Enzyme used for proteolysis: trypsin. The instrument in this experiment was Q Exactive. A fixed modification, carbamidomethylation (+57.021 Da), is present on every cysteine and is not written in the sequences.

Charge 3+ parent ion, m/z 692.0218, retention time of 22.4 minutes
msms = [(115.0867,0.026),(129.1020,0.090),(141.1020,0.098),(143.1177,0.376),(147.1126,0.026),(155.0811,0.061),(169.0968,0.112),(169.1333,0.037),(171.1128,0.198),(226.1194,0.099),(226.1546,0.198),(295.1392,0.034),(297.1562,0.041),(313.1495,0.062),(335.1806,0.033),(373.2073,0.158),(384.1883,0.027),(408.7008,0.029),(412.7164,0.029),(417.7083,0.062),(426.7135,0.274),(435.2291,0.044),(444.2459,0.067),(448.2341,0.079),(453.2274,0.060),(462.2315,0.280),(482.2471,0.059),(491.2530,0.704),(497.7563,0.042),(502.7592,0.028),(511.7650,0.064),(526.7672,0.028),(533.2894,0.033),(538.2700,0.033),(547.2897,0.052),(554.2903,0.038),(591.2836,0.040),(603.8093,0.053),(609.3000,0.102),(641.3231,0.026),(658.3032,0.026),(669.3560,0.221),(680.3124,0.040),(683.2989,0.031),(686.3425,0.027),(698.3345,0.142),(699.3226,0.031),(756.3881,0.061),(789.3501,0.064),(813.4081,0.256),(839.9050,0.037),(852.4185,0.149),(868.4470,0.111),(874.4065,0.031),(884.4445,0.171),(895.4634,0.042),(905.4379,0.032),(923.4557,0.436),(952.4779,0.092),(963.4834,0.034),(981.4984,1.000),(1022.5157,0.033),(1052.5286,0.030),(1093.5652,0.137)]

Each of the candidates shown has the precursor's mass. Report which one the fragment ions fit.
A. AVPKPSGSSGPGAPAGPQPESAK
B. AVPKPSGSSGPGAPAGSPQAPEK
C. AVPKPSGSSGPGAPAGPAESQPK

Candidate B.

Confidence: 99%
Fragment ions: y1-H2O (129.10) | int AP-CO (141.10) | a2 (143.12) | y1 (147.11) | int GP (155.08) | int AP (169.10) | b2 (171.11) | int PQ (226.12) | int PK (226.15) | int SPQ-H2O (295.14) | int PQA (297.16) | int SPQ (313.15) | y6 2+ (335.18) | y3 (373.21) | int SPQA (384.19) | y4 (444.25) | y10-H2O 2+ (482.25) | y10 2+ (491.25) | b12-H2O 2+ (502.76) | b12 2+ (511.77) | y11 2+ (526.77) | b13 2+ (547.29) | y5-H2O (554.29) | y13 2+ (603.81) | y6 (669.36) | precursor-NH3 3+ (686.34) | y7 (756.39) | y8 (813.41) | y19 2+ (839.91) | b10 (868.45) | y9 (884.44) | y21 2+ (952.48) | y10-H2O (963.48) | y10 (981.50) | b12 (1022.52) | y11 (1052.53) | b13 (1093.57)